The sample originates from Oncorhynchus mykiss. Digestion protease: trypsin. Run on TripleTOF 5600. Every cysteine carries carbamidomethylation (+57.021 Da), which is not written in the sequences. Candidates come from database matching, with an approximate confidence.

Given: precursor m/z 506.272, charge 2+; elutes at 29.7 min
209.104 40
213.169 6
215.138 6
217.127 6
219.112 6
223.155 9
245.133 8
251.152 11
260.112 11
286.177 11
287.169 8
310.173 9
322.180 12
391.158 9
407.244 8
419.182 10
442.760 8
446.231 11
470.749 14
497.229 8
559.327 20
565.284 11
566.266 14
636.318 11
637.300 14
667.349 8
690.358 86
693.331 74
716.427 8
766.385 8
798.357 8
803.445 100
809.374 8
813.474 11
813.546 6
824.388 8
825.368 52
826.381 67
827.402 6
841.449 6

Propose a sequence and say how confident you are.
{"AHIMIEAAR": 0.99}

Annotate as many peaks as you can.
209.104: b2, 446.231: y4, 470.749: y8(2+), 559.327: y5, 690.358: y6, 766.385: b7, 803.445: y7

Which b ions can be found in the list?
b2 and b7.